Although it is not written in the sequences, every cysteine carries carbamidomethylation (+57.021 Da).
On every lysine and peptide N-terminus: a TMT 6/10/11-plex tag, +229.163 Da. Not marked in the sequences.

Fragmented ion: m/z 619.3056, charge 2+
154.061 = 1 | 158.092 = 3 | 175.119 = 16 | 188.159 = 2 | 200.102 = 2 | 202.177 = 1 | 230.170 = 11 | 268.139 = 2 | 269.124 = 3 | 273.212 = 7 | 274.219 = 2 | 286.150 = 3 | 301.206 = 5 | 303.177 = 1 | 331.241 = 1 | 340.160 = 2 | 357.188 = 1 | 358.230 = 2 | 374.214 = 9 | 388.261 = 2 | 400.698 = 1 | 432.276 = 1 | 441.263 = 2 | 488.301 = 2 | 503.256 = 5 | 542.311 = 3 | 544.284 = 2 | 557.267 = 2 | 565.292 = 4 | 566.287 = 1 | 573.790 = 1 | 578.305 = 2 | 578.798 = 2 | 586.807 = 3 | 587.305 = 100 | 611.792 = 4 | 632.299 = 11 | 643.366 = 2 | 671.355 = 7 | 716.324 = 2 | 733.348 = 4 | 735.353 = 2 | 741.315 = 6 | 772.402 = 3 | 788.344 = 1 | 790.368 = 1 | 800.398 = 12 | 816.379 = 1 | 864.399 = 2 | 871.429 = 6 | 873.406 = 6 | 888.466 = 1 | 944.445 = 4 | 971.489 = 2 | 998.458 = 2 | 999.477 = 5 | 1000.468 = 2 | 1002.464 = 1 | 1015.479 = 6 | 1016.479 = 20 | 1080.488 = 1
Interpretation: AGM[Oxidation]TEEAQR
How sure: confident, 99%
Precursor error: -0.4 ppm | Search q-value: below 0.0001 | Protein match: Nuclear pore complex protein Nup107 (NUP107, P57740) | Order taken from the database: none
Peak annotations: 587.305 is prec-CH4SO++, 175.119 is y1+, 800.398 is b6-CH4SO+, 632.299 is y5+, 230.170 is intact tag, 374.214 is y3+, 671.355 is b5-CH4SO+, 273.212 is a1+, 873.406 is y8-CH4SO+, 871.429 is b7-CH4SO+, 503.256 is y4+, 301.206 is b1+, 733.348 is y6+, 286.150 is y2-NH3+, 542.311 is b4-CH4SO+, 158.092 is y1-NH3+, 441.263 is b3-CH4SO+, 716.324 is y6-NH3+, 358.230 is b2+, 864.399 is b6+, 735.353 is b5+, 816.379 is y7-CH4SO+, 357.188 is y3-NH3+, 303.177 is y2+

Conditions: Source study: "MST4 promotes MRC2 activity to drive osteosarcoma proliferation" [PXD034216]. Sample organism: Homo sapiens. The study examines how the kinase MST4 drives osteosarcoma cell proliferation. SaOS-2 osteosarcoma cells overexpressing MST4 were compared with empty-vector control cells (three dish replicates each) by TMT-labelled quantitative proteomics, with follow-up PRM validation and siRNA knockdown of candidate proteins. Conditions of this sample: strain: SaOS-2; material: osteosarcoma cells; tmt mix: MST4 overexpression and empty vector control, three replicates each. The digestion used trypsin. Acquisition details: instrument Orbitrap Fusion, fragmentation HCD.